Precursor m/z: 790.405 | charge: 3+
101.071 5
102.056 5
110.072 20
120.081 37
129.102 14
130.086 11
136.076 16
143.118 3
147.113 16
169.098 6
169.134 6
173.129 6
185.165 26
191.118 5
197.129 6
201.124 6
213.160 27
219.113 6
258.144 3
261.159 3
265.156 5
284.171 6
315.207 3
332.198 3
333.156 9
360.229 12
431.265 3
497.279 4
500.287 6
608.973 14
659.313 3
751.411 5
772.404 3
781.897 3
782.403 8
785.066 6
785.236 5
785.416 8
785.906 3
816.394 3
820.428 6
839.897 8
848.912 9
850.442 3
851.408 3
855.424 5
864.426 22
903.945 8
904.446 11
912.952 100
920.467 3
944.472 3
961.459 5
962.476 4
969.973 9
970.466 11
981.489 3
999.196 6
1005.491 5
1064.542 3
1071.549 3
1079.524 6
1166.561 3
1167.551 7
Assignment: VLFANPPSSTYEEALRYFHK (probable)
Chemical formula: C111H161N27O31
Bonds covered: 7 of 19
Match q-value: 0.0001
Protein: Regulator of microtubule dynamics protein 1 (Rmdn1, Q9DCV4)
Neutral mass: 2368.193 Da
Stretches of unproven order: V1-L2, P7-F18
Identified fragments:
immonium E	102.056
immonium H	110.072
immonium F	120.081
y1-H2O	129.102
y1-NH3	130.086
immonium Y	136.076
y1	147.113
a2	185.165
internal-FA-CO	191.118
b2	213.160
internal-FA	219.113
internal-LF	261.159
y2	284.171
internal-LFA	332.198
internal-FAN	333.156
b3	360.229
b4	431.265
y14-H2O^2+	855.424
y14^2+	864.426
y15-H2O^2+	903.945
y15-NH3^2+	904.446
y15^2+	912.952
y17^2+	1005.491

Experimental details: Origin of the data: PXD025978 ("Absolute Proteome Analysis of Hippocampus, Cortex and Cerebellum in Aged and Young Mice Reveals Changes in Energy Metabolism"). Species sampled: Mus musculus. Sample details: strain: C57BL/10J; extract: SDS lysate, MED FASP LysC and trypsin digest. Digestion protease: trypsin. The spectra come from Q Exactive HF, and fragmentation was by HCD.